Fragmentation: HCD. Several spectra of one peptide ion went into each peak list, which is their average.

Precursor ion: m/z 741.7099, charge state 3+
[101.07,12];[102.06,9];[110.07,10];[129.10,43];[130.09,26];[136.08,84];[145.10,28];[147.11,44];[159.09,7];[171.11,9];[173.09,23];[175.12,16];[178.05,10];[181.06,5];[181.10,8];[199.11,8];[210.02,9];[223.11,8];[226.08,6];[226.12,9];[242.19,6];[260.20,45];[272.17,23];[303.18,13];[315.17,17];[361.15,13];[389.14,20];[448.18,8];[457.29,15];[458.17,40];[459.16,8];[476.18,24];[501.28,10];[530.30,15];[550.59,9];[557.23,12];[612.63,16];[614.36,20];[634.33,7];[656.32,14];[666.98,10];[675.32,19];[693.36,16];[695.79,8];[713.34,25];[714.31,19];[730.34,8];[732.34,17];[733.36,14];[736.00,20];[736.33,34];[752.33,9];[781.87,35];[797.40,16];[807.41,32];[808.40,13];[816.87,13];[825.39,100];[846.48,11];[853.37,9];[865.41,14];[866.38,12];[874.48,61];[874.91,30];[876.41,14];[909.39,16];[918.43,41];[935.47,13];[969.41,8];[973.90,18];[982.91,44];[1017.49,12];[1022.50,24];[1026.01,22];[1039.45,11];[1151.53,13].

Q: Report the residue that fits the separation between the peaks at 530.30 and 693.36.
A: The peaks are 163.06 apart, matching tyrosine (Y) with residue mass 163.06.

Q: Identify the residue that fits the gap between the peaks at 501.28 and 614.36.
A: The gap equals 113.08 and corresponds to leucine or isoleucine (L/I), which has a residue mass of 113.08.

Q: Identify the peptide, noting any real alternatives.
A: TAATRIPYPTESQNYNLGAR (0.99)

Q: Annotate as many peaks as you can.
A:
m/z 101.07: Imm-Q
m/z 102.06: Imm-E
m/z 136.08: Imm-Y
m/z 145.10: a2
m/z 173.09: b2
m/z 175.12: y1
m/z 226.12: b3-H2O
m/z 303.18: y3
m/z 501.28: b5
m/z 530.30: y5
m/z 614.36: b6
m/z 675.32: y12(2+)
m/z 693.36: y6
m/z 807.41: y7
m/z 808.40: y7 iso1
m/z 846.48: a8
m/z 874.48: b8
m/z 918.43: y8-NH3
m/z 935.47: y8
m/z 1017.49: y18-NH3(2+)
m/z 1022.50: y9
m/z 1026.01: y18(2+)
m/z 1151.53: y10

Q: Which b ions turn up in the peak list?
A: b2, b5, b6 and b8.

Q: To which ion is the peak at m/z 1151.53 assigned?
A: m/z 1151.53 = y10; the last 10 residues (ESQNYNLGAR), charge 1+.

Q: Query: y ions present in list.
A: y1, y3, y5, y6, y7, y8, y9, y10, y12 and y18.